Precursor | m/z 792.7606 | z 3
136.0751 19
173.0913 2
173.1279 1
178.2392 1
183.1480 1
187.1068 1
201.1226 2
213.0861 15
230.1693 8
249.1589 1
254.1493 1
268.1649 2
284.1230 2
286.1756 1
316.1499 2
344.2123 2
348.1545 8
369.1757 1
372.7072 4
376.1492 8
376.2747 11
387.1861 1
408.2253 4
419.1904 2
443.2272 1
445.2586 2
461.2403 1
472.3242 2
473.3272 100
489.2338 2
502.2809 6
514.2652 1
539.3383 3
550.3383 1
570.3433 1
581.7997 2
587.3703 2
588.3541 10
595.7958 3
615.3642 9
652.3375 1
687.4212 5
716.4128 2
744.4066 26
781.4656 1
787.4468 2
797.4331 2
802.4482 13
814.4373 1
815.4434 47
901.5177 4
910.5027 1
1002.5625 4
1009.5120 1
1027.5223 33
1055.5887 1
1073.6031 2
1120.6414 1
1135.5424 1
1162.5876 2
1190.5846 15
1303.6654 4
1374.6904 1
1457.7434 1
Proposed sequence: [+229.1629]-NTGIEAPDYLATVDVDPK[+229.1629] (confidence 99%)
Theoretical neutral mass: 2375.2626 Da | Error: -1.1 ppm | Cleavages seen: 16 of 17 | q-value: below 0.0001 | From protein: Methanethiol oxidase (SELENBP1, A0ABI7Z859) | Location: 44-61
Identified fragments:
imm. Y: 136.0751
int. AT: 173.0913
int. TV-CO: 173.1279
int. TV: 201.1226
int. PD: 213.0861
tag ion: 230.1693
int. LAT-H2O: 268.1649
int. APD: 284.1230
int. LAT: 286.1756
int. TVD: 316.1499
b1+: 344.2123
int. PDY: 376.1492
y1+: 376.2747
int. ATVD: 387.1861
b2+: 445.2586
y2+: 473.3272
int. PDYL: 489.2338
b3+: 502.2809
y3-H2O+: 570.3433
a4+: 587.3703
y3+: 588.3541
b4+: 615.3642
y4+: 687.4212
a5+: 716.4128
b5+: 744.4066
a6+: 787.4468
b6-H2O+: 797.4331
y5+: 802.4482
b6+: 815.4434
y6+: 901.5177
y7+: 1002.5625
b8-H2O+: 1009.5120
b8+: 1027.5223
y8-H2O+: 1055.5887
y8+: 1073.6031
a9+: 1162.5876
b9+: 1190.5846
b10+: 1303.6654
b12-H2O+: 1457.7434

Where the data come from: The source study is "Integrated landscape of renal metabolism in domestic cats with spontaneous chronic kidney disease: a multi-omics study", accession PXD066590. Sample from Felis catus. Recorded for this sample: material: kidney cortex. Proteolysis was carried out with trypsin. Instrument of acquisition: Orbitrap Fusion Lumos.